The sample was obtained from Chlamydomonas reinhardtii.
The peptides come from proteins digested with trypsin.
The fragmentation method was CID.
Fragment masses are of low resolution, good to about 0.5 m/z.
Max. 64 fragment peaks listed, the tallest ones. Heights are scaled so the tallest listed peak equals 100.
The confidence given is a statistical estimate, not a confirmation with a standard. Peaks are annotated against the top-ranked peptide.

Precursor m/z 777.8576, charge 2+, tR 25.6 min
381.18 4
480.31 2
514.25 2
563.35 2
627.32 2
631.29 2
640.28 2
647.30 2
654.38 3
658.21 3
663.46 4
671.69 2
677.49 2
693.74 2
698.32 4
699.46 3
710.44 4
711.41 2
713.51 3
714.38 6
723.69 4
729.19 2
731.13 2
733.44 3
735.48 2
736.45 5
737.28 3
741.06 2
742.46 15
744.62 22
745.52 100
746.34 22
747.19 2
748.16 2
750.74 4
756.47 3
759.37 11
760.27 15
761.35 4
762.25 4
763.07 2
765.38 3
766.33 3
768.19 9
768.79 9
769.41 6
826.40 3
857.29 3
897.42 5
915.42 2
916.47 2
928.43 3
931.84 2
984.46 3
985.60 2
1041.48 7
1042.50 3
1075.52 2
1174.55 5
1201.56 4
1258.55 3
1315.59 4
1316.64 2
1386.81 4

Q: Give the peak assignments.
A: 381.18 (y3); 480.31 (y4); 514.25 (b6); 627.32 (y5); 640.28 (b8-H2O); 658.21 (b8); 698.32 (y6); 729.19 (b9); 742.46 (y15++); 768.79 (prec-H2O++); 826.40 (y7); 857.29 (b10); 897.42 (y8); 928.43 (b11); 984.46 (y9); 985.60 (y9 M+1); 1041.48 (y10); 1042.50 (y10 M+1); 1075.52 (b12); 1174.55 (b13); 1201.56 (y11); 1258.55 (y12); 1315.59 (y13); 1316.64 (y13 M+1)

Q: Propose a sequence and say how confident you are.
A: APAGGC(cam)GSAQAM(ox)VSFK
P(correct): 0.99

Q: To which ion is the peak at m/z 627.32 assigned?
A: That's y5 at m/z 627.32, in other words the last 5 residues (MVSFK), charge 1+.